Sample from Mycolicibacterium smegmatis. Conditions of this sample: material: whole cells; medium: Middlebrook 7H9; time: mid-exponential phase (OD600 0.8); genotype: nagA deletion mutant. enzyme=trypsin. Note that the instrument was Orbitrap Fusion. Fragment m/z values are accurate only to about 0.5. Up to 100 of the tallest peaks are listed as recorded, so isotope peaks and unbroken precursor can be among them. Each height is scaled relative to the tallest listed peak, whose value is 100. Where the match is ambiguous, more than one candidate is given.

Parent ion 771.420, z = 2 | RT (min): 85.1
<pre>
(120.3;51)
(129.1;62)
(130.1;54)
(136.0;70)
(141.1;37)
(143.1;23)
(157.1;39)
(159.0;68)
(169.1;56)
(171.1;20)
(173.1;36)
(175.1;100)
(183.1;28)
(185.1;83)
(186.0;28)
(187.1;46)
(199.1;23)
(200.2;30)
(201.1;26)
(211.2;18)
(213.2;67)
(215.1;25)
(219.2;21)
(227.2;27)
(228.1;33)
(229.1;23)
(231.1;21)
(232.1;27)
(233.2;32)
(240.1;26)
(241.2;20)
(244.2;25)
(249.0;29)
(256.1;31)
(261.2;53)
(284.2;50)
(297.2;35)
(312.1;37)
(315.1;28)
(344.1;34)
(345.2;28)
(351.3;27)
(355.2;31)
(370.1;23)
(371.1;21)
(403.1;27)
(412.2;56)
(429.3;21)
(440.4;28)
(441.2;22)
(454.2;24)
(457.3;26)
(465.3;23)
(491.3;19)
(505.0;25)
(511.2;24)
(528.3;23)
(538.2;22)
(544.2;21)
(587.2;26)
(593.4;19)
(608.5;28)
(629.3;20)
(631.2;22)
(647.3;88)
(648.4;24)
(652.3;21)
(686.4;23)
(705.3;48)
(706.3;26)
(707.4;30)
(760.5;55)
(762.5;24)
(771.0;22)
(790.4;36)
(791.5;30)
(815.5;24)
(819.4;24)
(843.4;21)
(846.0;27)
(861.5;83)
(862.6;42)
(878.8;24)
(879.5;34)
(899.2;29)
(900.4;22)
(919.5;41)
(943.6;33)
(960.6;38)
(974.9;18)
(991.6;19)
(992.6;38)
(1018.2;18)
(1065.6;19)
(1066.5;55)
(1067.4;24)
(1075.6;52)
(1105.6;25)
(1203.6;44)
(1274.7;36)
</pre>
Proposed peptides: {"AVPAQDVTLPFIDR": 0.99}
Modified residues: none; Elemental formula: C70H112N18O21; Calculated monoisotopic mass: 1540.8249 Da; Share of listed intensity explained: 24%; Bond coverage: 11 of 13; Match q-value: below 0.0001; Order not shown by the fragments: A1-V2, I12-D13
Interpreted peaks:
y1 175.1
y3 403.1
y5 647.3
y6 760.5
y7 861.5
y8 960.6
y9 1075.6
y10 1203.6
y11 1274.7
y12++ 686.4
b2 171.1
b10 992.6
y1-H2O 157.1
a2 143.1
precursor-H2O++ 762.5
Imm-F 120.3
y5 isotope 648.4
y7 isotope 862.6